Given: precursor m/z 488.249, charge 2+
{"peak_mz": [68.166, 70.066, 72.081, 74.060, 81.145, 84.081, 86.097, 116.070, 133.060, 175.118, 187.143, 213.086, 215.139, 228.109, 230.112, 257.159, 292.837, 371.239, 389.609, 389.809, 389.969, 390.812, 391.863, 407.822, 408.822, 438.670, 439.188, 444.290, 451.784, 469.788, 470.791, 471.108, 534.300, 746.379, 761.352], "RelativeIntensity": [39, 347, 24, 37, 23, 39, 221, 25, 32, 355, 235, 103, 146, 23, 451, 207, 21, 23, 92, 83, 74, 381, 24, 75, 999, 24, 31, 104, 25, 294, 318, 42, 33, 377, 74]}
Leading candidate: TIRYPDPN 0.98
Monoisotopic mass: 974.4821 Da
Bonds covered: 5 of 7
Neutral mass: 974.483 Da
Specificity: one end was not made by the enzyme
Residues whose order the peaks leave open: T1-I2, P5-D6
Annotated peaks: immonium P at 70.066; a1 at 74.060; immonium L/I at 86.097; y1 at 133.060; a2 at 187.143; y2-NH3 at 213.086; b2 at 215.139; y2 at 230.112; b3 at 371.239; b4 at 534.300; b6 at 746.379; y6 at 761.352

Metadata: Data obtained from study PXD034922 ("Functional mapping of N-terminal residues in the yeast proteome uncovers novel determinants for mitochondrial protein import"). The biological source of the sample is Saccharomyces cerevisiae. Recorded for this sample: strain: BY4741; material: cells; genotype: MAK3-protein A tagged; treatment: bait Mak3p (NatC); extract: IgG affinity purification of translating ribosomes (sel-TRAP). Enzyme used for proteolysis: trypsin. The mass spectrometer used was Q Exactive, with HCD as the fragmentation method.